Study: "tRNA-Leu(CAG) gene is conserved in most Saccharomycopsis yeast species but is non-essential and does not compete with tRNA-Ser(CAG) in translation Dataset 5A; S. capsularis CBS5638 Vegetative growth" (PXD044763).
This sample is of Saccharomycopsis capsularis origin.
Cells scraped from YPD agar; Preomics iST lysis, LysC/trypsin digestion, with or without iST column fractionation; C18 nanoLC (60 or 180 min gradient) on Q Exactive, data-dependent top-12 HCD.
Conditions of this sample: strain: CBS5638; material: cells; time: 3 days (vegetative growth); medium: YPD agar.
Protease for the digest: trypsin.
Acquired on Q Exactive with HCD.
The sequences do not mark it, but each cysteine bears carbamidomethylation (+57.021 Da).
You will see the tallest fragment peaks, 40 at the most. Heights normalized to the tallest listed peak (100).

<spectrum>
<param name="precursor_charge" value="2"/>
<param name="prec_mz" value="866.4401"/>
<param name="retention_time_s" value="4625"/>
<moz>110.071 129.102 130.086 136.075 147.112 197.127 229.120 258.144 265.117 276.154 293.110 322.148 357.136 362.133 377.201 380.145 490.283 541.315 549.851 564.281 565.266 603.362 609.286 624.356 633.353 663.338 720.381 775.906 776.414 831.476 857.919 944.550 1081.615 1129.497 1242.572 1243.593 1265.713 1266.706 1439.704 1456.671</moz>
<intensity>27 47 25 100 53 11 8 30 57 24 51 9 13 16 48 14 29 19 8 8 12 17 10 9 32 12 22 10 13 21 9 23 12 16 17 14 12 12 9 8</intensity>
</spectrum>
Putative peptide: unidentified